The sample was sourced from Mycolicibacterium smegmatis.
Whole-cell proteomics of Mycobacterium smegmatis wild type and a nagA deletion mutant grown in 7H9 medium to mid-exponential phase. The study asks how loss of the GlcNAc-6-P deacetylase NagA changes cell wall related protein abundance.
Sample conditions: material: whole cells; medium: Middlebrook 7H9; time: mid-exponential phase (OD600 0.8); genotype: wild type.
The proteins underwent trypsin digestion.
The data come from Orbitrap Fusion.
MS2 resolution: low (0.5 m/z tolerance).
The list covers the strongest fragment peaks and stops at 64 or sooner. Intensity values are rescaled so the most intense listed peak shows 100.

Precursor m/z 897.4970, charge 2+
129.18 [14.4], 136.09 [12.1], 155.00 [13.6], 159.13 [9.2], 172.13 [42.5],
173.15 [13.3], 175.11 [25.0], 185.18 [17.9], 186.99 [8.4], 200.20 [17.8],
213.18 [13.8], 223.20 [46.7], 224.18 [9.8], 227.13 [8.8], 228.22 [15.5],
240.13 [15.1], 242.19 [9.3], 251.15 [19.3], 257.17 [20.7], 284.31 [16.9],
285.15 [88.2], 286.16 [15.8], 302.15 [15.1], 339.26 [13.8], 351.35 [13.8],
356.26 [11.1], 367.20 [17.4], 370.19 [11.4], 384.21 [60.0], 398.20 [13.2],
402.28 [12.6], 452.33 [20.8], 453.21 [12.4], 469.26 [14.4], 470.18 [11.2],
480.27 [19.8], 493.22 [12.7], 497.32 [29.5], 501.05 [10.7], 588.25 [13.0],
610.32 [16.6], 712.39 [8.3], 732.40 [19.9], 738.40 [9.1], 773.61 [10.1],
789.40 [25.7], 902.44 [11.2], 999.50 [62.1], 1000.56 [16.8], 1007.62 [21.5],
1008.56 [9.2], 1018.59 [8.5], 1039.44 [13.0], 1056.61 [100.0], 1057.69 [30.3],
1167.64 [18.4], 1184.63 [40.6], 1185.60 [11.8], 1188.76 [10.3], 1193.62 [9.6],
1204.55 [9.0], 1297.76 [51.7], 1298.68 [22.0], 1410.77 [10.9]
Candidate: GNIVILQGPLGGSGEINR
Estimated probability: 99%
Mods: none; Chemical formula: C77H132N24O25; Bond coverage: 13 of 17; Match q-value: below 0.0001; Source protein: Xylitol-binding protein (xypA, A0QYB3); Protein positions: 156-173; Organism: Mycolicibacterium smegmatis; Observed mass: 1792.979 Da
Assigned peaks:
m/z 1056.61: y11
m/z 285.15: b3
m/z 999.50: y10
m/z 384.21: b4
m/z 1297.76: y13
m/z 172.13: b2
m/z 1184.63: y12
m/z 1057.69: y11 isotope
m/z 497.32: b5
m/z 789.40: y8
m/z 175.11: y1
m/z 1298.68: y13 isotope
m/z 257.17: a3
m/z 732.40: y7
m/z 480.27: b5-NH3
m/z 367.20: b4-NH3
m/z 1000.56: y10 isotope
m/z 610.32: b6
m/z 469.26: a5
m/z 155.00: b2-NH3
m/z 588.25: y5
m/z 402.28: y3
m/z 1185.60: y12 isotope
m/z 902.44: y9
m/z 356.26: a4
m/z 1410.77: y14
m/z 1188.76: b13-H2O
m/z 738.40: b7